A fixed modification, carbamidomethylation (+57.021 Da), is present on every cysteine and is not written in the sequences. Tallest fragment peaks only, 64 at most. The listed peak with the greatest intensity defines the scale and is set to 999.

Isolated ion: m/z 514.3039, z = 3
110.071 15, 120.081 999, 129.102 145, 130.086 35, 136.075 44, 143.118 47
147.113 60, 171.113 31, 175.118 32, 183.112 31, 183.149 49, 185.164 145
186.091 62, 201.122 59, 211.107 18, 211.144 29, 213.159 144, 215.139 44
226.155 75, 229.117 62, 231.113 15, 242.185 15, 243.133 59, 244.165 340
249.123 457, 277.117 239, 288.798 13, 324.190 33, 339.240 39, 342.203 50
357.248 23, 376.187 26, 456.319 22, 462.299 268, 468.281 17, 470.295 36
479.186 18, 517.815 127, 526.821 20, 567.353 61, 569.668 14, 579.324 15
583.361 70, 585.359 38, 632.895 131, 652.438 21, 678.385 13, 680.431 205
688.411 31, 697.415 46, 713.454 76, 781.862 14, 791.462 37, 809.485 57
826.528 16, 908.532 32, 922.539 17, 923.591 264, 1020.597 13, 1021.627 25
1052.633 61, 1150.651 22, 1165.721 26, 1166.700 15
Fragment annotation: 147.113: y1 +K | 244.165: y2 +P | 357.248: y3 +L | 456.319: y4 +V | 585.359: y5 +E | 713.454: y6 +K | 826.528: y7 +L | 923.591: y8 +P | 462.299: y8(2+) | 1052.633: y9 +E | 526.821: y9(2+) | 1165.721: y10 +L | 583.361: y10(2+) | 632.895: y11(2+) +V | 697.415: y12(2+) +E | 277.117: b2 +FE | 376.187: b3 +V | 129.102: y1-18 | 130.086: y1-17 | 226.155: y2-18 | 339.240: y3-18 | 567.353: y5-18 | 517.815: y9-18(2+) | 688.411: y12-18(2+) | 249.123: a2 | 183.149: int(PL-28) | 185.164: int(VL-28) | 201.122: int(EV-28) | 211.107: int(EV-18) | 211.144: int(PL) | 213.159: int(VL) | 215.139: int(LE-28) | 229.117: int(EV) | 242.185: int(LK) | 243.133: int(LE) | 324.190: int(EVL-18) | 342.203: int(EVL) | 468.281: int(EPLK) | 470.295: int(LKEV) | 680.431: int(PLKEVL) | 120.081: immonium F
Rank 1: FEVLEPLKEVLPK (confidence 99%)
Modifications: none
Calculated monoisotopic mass: 1539.8912 Da
Explained intensity: 89%
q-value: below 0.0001
Protein's organism: Bacillus atrophaeus
Observed mass: 1539.890 Da

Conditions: The sample analysed here came from Bacillus atrophaeus ATCC 9372. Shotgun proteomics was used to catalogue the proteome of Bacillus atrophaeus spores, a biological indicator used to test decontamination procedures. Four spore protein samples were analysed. Spore proteins briefly migrated on SDS-PAGE, excised as a single band, trypsin digested, and analysed by LC-MS/MS on a Q Exactive HF. Sample details: strain: ATCC 9372; material: spores; extract: SDS-PAGE single band, trypsin digest. The enzyme used for digestion was trypsin. Spectrometer: Q Exactive HF.